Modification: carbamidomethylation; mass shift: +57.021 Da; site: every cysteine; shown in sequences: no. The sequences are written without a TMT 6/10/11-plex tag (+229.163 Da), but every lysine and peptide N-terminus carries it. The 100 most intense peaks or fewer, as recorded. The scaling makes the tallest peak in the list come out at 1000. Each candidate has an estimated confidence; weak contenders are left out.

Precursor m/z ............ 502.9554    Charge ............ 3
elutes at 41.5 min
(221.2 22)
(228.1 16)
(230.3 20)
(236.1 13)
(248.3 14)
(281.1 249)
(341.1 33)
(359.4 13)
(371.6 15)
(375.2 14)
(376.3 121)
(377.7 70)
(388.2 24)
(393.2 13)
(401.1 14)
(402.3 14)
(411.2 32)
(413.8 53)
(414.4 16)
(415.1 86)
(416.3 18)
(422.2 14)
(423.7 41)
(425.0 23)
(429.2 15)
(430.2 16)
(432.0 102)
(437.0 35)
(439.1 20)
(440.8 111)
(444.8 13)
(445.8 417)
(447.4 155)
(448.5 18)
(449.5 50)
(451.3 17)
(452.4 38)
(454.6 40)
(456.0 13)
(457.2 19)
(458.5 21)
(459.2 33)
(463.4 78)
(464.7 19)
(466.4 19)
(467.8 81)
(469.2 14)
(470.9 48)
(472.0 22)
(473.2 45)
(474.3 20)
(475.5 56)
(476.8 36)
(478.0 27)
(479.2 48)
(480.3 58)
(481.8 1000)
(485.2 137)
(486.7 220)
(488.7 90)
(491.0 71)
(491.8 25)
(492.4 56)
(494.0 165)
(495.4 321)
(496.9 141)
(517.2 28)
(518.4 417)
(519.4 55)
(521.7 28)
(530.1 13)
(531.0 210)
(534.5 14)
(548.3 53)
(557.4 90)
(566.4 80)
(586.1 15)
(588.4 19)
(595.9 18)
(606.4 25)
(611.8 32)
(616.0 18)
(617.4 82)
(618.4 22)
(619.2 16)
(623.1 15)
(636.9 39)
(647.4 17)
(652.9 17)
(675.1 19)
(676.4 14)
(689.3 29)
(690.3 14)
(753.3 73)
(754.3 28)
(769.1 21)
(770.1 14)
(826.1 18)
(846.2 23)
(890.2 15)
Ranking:
* YNVM[+15.9949]HVAAK [0.99]
Chemical formula: C62[13C]8H113N15[15N]2O17S; Error: +0.9 ppm; Explained intensity: 33%; Taxon: Homo sapiens
Fragment matches:
b5 2+ 445.8
y3 518.4
b6 2+ 495.4
b7 2+ 531.0
y2 447.4
prec-H2O 3+ 496.9
y1 376.3
b8-H2O 2+ 557.4
y4 617.4
b8 2+ 566.4
y3 isotope 519.4
b3 606.4
y4 isotope 618.4
y2 isotope 448.5

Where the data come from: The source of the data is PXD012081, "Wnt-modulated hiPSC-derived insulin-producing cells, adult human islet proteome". The sample derives from Homo sapiens. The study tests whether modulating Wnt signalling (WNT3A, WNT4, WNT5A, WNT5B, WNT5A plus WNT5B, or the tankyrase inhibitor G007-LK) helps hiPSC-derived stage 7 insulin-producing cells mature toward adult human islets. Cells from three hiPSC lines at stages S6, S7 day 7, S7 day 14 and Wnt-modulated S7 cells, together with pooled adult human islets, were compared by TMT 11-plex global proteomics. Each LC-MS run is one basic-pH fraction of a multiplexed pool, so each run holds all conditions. Experimental condition: run type: fraction series; material: hiPSC-derived pancreatic endocrine cells and adult pancreatic islets (mixed in TMT pool); extract: basic pH reversed-phase peptide fraction. The protease used was trypsin. The fragmentation method was CID, and the measurements were made on Orbitrap Fusion. The fragment scans are low resolution (about ±0.5 m/z).